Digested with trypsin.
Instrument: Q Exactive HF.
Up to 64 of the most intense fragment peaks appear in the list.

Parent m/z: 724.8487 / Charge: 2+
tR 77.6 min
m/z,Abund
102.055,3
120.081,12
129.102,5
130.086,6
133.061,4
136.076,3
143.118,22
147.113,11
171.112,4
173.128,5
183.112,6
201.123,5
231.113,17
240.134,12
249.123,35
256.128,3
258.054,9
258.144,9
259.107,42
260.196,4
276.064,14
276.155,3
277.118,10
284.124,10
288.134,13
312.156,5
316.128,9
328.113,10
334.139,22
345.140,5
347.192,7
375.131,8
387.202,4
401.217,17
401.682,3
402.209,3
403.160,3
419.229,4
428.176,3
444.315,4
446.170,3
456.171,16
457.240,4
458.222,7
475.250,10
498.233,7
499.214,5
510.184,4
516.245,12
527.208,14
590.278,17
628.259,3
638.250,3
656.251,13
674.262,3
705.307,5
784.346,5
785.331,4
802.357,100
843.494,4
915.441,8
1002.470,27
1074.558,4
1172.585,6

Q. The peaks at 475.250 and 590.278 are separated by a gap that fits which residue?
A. Measured gap 115.028 versus residue mass 115.027: a match to aspartate (D).

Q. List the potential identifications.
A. EFGISIPDDQAEK
Certainty: confident

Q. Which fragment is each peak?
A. 102.055: a1, 120.081: immonium F, 129.102: y1-H2O, 130.086: y1-NH3, 143.118: internal GI-CO, 147.113: y1, 171.112: internal GI, 173.128: internal IS-CO, 183.112: internal IS-H2O, 201.123: internal IS, 249.123: a2, 258.144: y2-H2O, 259.107: b2-H2O, 276.155: y2, 277.118: b2, 316.128: b3-H2O, 328.113: internal PDD, 334.139: b3, 347.192: y3, 401.682: y7^2, 456.171: internal PDDQ, 457.240: y4-H2O, 458.222: y8^2, 475.250: y4, 516.245: b5-H2O, 527.208: internal PDDQA, 590.278: y5, 656.251: internal PDDQAE, 705.307: y6, 784.346: y7-H2O, 785.331: y7-NH3, 802.357: y7, 915.441: y8, 1002.470: y9, 1172.585: y11

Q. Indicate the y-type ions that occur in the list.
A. y1, y2, y3, y4, y5, y6, y7, y8, y9 and y11.

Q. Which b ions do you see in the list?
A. b2 and b3.